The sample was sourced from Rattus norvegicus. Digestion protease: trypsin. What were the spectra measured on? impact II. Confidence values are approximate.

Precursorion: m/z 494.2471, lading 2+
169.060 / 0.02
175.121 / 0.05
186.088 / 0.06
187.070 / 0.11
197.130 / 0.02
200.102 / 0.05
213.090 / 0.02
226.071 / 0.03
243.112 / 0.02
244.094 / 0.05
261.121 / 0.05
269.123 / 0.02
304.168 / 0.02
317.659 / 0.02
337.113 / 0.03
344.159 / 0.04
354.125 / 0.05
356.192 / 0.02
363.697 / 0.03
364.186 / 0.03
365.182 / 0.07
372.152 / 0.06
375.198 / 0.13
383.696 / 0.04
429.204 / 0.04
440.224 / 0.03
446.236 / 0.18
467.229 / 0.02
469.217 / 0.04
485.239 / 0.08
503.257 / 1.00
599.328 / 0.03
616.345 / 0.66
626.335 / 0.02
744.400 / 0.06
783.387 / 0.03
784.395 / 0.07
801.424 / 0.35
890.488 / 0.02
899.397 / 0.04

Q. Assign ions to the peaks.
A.
y1+ +R 175.121
y3+ +AE 375.198
y4+ +A 446.236
y5+ +G 503.257
y6+ +L 616.345
y7+ +Q 744.400
y8+ +G 801.424
b2+ +GE 187.070
b3+ +G 244.094
b4+ +Q 372.152
b5+ +L 485.239
y4-NH3+ 429.204
y7-H2O++ 363.697
y7-NH3++ 364.186
y8-NH3+ 784.395
b2-H2O+ 169.060
b5-H2O+ 467.229
a4+ 344.159
int GQ 186.088
int GAA 200.102
int GQLG 356.192

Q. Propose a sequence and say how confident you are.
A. GEGQLGAAER (0.99)